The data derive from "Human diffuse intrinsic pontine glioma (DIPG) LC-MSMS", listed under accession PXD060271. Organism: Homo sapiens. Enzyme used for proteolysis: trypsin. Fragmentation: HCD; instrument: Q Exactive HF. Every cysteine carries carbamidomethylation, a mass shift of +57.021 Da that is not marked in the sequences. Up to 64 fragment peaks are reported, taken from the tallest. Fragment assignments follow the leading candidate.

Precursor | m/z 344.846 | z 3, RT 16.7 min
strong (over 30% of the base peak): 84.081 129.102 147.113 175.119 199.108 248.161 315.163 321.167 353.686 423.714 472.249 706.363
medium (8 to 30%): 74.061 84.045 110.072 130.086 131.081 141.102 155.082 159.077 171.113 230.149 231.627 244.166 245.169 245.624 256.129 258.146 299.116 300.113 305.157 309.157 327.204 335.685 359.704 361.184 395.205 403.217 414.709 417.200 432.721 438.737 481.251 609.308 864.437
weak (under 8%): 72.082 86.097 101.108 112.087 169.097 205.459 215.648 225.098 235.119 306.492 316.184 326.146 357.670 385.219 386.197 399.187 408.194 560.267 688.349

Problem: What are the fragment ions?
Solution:
  147.113 y_1 +K
  74.061 y_1(2+)
  248.161 y_2 +T
  385.219 y_3 +H
  472.249 y_4 +S
  609.308 y_5 +H
  305.157 y_5(2+)
  706.363 y_6 +P
  353.686 y_6(2+)
  864.437 y_8 +GT
  432.721 y_8(2+)
  481.251 y_9(2+) +P
  321.167 y_9(3+)
  169.097 b_2 +AP
  129.102 y_1-H2O
  130.086 y_1-NH3
  230.149 y_2-H2O
  688.349 y_6-H2O
  395.205 y_7-H2O(2+)
  423.714 y_8-H2O(2+)
  309.157 b_4-H2O
  141.102 a_2
  131.081 internal GT-CO
  155.082 internal PG
  159.077 internal GT
  171.113 internal TP-CO
  199.108 internal TP
  225.098 internal HS
  235.119 internal PH
  256.129 internal PGT
  326.146 internal SHT
  84.081 imm K-NH3
  101.108 imm K
  110.072 imm H

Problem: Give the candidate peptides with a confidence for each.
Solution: APGTPHSHTK
Est. probability: 0.99